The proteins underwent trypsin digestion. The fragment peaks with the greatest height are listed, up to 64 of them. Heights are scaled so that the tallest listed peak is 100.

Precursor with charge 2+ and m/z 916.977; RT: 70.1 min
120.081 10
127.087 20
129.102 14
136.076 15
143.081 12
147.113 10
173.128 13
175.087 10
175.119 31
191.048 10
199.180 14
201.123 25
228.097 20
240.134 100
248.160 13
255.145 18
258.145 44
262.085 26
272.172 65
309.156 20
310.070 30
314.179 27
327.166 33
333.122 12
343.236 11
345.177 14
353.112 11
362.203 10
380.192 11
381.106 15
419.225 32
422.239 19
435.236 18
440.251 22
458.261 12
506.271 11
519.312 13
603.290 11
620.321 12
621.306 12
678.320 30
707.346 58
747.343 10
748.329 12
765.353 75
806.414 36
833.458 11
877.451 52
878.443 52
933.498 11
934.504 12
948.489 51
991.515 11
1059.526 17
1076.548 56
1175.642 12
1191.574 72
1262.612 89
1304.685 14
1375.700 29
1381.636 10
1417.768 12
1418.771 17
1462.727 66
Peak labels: y1+ (175.119); y2+ (272.172); y3+ (435.236); y4+ (506.271); y5+ (620.321); y6+ (707.346); y7+ (806.414); y8+ (877.451); y9+ (948.489); y10+ (1076.548); y11+ (1191.574); y12+ (1262.612); y13+ (1375.700); y14+ (1462.727); b3+ (258.145); b5+ (458.261); y2-NH3+ (255.145); y5-NH3+ (603.290); y10-NH3+ (1059.526); b3-H2O+ (240.134); b5-H2O+ (440.251); internal AA (143.081); internal SL-CO (173.128); internal SL (201.123); immonium Y (136.076)
Proposed sequence: GSLISLADQAAVSNAYPR
Confidence: 99%
Modifications: none; Formula: C79H129N23O27; Theoretical neutral mass: 1831.9428 Da; Intensity explained: 57%; Protein match: Glutamine-dependent NAD(+) synthetase (PTSG_03736, F2U6F5); Residues: 282-299; Protein's organism: Salpingoeca rosetta; Neutral mass: 1831.939 Da; Residues the ladder does not order: G1-L3